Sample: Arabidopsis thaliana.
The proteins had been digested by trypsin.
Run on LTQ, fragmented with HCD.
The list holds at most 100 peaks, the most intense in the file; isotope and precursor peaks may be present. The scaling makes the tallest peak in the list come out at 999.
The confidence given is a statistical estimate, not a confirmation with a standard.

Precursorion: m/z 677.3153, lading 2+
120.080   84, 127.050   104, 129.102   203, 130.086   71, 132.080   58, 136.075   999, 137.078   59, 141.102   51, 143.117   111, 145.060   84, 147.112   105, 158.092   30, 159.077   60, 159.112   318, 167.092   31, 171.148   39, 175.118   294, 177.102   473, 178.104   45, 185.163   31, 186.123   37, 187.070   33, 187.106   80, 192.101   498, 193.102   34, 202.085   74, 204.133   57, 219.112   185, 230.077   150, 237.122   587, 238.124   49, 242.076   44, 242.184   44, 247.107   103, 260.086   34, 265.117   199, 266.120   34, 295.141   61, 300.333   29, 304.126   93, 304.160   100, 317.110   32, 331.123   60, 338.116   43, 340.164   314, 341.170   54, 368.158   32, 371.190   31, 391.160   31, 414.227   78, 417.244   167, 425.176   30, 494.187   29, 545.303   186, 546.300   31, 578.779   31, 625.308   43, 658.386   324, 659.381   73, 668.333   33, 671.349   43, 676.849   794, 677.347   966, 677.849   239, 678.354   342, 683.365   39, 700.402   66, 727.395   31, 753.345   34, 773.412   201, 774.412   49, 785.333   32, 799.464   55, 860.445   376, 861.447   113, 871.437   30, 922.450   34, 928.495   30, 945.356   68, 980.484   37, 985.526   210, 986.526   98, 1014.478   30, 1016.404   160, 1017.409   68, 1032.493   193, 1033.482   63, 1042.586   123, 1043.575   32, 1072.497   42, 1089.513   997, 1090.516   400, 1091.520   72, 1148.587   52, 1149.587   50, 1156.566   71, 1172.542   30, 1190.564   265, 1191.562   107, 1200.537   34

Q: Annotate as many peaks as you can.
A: {"175.118": "y1", "304.160": "y2", "417.244": "y3", "545.303": "y4", "658.386": "y5", "773.412": "y6", "860.445": "y7", "1032.493": "y8", "1089.513": "y9", "1190.564": "y10", "265.117": "b2", "494.187": "b4", "158.092": "y1-NH3", "1014.478": "y8-H2O", "1072.497": "y9-NH3", "1172.542": "y10-H2O", "247.107": "b2-H2O", "304.126": "b3-H2O", "237.122": "a2", "159.077": "int. TG", "230.077": "int. GD[Carbamidomethyl]", "242.076": "int. D[Carbamidomethyl]S-H2O", "260.086": "int. D[Carbamidomethyl]S", "317.110": "int. GD[Carbamidomethyl]S", "331.123": "int. TGD[Carbamidomethyl]", "371.190": "int. QLE", "136.075": "Y immonium", "137.078": "Y immonium M+1", "238.124": "a2 M+1", "266.120": "b2 M+1", "774.412": "y6 M+1", "861.447": "y7 M+1", "1090.516": "y9 M+1", "1091.520": "y9 M+2", "1191.562": "y10 M+1"}

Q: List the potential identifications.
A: YTGD[Carbamidomethyl]SDLQLER
Assignment confidence: 90%
Lower-ranked matches: none found